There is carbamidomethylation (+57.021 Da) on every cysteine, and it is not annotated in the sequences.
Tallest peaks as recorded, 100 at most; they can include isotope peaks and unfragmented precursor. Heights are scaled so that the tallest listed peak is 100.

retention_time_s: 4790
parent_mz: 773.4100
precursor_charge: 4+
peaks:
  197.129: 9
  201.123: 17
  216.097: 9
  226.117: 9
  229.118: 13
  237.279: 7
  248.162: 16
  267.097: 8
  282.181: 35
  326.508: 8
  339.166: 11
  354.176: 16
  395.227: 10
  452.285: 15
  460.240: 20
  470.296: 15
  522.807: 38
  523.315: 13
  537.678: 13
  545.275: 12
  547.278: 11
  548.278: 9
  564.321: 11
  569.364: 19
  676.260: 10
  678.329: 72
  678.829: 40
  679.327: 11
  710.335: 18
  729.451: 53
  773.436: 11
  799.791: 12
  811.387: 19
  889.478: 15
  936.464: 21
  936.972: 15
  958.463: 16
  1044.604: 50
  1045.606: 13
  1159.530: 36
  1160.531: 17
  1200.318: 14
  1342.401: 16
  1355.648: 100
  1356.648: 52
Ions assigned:
248.162	y2 +TK
460.240	y4 +PD
547.278	y5 +S
710.335	y6 +Y
811.387	y7 +T
958.463	y8 +F
1159.530	y10 +SN
1355.648	y12 +PV
678.329	y12²⁺
201.123	b2 +VT
470.296	b5 +VLG
569.364	b6 +V
282.181	b3-H2O
452.285	b5-H2O
197.129	internal VP
226.117	internal PQ
354.176	internal PQQ
545.275	internal PVSNF
678.829	y12²⁺ M+1
679.327	y12²⁺ M+2
1160.531	y10 M+1
1356.648	y12 M+1
Proposed sequence: VTVLGVATAPQQVLSN(deam)GVPVSNFTYSPDTK
Estimated confidence: uncertain
Competing matches: VTVLGVATAPQQVLSNGVPVSNFTYSPDTK isolated at M+1 - outside chance
Deamidation and a 13C precursor both add about 1 Da.
Neutral mass: 3089.611 Da

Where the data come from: Sample source (organism): Homo sapiens. The sample was digested using trypsin. MS/MS fragmentation: HCD.